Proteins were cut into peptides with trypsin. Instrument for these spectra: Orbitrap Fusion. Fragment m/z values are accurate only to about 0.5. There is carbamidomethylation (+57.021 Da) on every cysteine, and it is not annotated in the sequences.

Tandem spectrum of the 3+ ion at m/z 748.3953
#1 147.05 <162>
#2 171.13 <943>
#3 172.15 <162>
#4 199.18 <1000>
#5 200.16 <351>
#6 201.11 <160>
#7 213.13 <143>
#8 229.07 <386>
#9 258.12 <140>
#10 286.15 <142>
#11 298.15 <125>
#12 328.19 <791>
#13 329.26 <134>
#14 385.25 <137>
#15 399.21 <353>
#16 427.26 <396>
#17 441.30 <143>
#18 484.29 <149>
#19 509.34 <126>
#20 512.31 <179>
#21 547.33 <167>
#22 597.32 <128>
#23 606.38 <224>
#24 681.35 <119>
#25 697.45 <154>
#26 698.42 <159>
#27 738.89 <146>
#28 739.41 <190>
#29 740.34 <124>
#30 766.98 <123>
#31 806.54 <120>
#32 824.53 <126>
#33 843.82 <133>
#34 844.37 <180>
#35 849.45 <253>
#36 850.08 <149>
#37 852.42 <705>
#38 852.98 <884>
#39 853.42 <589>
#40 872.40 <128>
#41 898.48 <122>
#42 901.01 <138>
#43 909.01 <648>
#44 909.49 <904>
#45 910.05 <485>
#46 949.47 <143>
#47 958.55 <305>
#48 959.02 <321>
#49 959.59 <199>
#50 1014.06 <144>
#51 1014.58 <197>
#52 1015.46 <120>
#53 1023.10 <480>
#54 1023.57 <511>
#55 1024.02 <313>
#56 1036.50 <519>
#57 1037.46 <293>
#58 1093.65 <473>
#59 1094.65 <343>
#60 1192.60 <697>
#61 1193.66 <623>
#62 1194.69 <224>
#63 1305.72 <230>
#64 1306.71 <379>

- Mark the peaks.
  147.05 y1 +K
509.34 y4 +SFQ
697.45 y6 +ST
949.47 y8 +HD
1036.50 y9 +S
1192.60 y11 +GV
1305.72 y12 +I
766.98 y14(2+) +NL
852.42 y16(2+) +GN
909.01 y17(2+) +I
606.38 y17(3+)
958.55 y18(2+) +V
1023.10 y19(2+) +E
199.18 b2 +VV
328.19 b3 +E
427.26 b4 +V
258.12 y2-NH3
1014.06 y19-H2O(2+)
171.13 a2
1037.46 y9 13C
1193.66 y11 13C

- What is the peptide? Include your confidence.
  {"VVEVIGNNLIGVSHDSTSFQK": "99%"}

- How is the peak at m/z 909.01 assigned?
  Assignment for m/z 909.01: y17(2+), i.e. the last 17 residues (IGNNLIGVSHDSTSFQK), charge 2+.

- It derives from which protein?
  Uncharacterized protein (Nmar_1067, A9A4I5), residues 10 to 30.

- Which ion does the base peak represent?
  m/z: 199.18 | Ion: b2 | Description: the first 2 residues (VV), charge 1+

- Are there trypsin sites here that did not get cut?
  Zero.